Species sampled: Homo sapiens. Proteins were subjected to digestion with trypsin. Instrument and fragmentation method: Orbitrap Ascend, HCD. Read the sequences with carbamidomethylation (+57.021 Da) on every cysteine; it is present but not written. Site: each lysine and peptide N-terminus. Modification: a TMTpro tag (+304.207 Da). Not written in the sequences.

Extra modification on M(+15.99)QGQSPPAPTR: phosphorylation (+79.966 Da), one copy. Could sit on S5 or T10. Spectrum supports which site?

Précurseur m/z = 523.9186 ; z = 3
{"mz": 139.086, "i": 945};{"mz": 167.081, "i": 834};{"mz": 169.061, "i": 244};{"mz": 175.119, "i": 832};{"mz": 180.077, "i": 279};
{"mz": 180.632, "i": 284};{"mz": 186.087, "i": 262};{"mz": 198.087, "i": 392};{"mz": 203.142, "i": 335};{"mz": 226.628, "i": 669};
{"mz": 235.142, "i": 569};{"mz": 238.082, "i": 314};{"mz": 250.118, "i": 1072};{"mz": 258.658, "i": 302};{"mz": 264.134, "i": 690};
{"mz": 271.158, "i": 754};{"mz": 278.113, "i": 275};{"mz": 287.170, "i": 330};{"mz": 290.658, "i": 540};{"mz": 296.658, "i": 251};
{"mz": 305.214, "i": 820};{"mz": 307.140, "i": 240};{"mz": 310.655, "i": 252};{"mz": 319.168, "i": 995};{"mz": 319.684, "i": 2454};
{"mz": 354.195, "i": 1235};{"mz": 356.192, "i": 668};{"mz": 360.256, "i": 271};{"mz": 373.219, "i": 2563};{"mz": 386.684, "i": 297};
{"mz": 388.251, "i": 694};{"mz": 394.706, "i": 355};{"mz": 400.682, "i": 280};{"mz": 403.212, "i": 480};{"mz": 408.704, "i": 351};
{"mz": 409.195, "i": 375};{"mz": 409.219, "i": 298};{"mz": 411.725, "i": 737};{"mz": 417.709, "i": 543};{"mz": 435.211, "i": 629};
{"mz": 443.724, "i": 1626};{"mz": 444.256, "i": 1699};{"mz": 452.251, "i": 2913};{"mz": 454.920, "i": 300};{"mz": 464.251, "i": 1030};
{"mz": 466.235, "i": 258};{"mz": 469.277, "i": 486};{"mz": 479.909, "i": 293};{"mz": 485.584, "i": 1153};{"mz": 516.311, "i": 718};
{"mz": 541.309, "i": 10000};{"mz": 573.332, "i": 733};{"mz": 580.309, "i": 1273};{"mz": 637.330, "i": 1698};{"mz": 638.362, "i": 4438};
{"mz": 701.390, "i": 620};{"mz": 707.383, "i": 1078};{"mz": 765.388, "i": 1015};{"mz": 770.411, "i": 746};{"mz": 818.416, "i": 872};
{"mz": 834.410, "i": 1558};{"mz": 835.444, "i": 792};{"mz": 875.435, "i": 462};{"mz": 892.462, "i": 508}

Answer: S5 (M(+15.99)QGQS(+79.97)PPAPTR). Take y3 at 373.219, y5 at 541.309 and y6 at 638.362: this evidence fits S5 and not T10.

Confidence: 0.99
Marked peaks: {"y1": 175.119, "y3": 373.219, "y4": 444.256, "y5": 541.309, "y5++": 271.158, "y6": 638.362, "y6++": 319.684, "b1": 452.251, "b2": 580.309, "b3": 637.330, "b4": 765.388, "y3-NH3": 356.192, "y7-H3PO4": 707.383, "y7-H3PO4++": 354.195, "y8-H3PO4": 835.444, "y9-H3PO4": 892.462, "b2-CH4SO": 516.311, "b3-CH4SO": 573.332, "b4-CH4SO": 701.390, "b5-H3PO4": 834.410, "internal QG": 186.087, "internal PPAPT": 464.251, "intact tag": 305.214}